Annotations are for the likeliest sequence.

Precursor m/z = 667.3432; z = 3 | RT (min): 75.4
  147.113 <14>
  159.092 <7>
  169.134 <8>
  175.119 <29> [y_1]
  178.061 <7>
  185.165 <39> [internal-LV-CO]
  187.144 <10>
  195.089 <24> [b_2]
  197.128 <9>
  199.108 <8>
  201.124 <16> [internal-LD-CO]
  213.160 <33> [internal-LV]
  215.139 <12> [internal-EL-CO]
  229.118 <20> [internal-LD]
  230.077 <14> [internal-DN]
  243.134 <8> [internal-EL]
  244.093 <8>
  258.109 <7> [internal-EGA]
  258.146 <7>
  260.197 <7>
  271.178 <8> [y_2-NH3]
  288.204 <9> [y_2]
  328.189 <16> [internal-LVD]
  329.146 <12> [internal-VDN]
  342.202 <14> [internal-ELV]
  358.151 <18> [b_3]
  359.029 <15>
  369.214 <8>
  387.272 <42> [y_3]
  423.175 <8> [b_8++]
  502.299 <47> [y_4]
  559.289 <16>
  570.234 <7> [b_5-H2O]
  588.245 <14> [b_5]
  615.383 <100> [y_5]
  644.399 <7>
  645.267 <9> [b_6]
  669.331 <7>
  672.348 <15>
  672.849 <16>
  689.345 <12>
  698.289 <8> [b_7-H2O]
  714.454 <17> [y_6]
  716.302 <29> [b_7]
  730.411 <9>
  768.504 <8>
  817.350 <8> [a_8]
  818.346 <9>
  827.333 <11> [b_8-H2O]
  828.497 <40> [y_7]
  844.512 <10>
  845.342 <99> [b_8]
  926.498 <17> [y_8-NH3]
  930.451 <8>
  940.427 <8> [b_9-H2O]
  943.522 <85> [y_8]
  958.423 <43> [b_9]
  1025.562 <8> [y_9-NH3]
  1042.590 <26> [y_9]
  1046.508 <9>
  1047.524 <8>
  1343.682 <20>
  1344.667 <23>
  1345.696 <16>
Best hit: GHYTEGAELVDNVLDVIR
Estimated confidence: 99%
Explained intensity: 75%
Residues the ladder does not order: G1-H2, T4-E5

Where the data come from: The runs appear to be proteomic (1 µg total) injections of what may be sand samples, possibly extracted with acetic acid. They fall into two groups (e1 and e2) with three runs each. Digestion was done with trypsin. Spectra were acquired by HCD fragmentation.